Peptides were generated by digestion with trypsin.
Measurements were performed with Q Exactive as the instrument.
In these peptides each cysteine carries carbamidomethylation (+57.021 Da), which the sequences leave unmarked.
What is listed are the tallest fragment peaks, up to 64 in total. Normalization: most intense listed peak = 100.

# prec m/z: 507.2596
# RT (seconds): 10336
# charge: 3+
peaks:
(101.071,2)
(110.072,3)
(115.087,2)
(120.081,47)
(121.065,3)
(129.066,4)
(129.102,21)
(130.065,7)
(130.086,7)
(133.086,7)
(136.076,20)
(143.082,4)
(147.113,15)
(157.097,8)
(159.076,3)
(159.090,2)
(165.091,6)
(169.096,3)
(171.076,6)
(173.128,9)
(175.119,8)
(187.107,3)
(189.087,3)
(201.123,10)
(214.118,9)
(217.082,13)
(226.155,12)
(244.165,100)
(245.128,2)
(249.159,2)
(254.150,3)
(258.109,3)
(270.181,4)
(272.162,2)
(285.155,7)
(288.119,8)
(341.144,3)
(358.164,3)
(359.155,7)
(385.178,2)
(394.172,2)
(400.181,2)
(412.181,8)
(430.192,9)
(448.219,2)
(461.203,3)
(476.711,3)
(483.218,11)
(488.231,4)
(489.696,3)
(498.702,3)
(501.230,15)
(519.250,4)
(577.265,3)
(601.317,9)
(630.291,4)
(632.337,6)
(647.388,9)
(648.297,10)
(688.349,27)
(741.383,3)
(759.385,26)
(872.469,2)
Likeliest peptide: TDAAAAFLASLEDPK - 99%
Modified residues: none | Intensity explained: 75%
Peak assignments: y2 244.165; immonium F 120.081; y6 688.349; y7 759.385; y1-H2O 129.102; y1 147.113; b6 501.230; b2 217.082; y2-H2O 226.155; b6-H2O 483.218; b7 648.297; int. SL 201.123; int. SL-CO 173.128; int. AAA 214.118; b5 430.192; y5 601.317; b3 288.119; b5-H2O 412.181; b4 359.155; int. AAAA 285.155; y1-NH3 130.086; int. AA 143.082; y4 488.231; b7-H2O 630.291; a2 189.087; int. LAS-H2O 254.150; int. DAA 258.109; y7-H2O 741.383; b4-H2O 341.144; int. AS 159.076; y8 872.469; int. LAS 272.162; int. AA-CO 115.087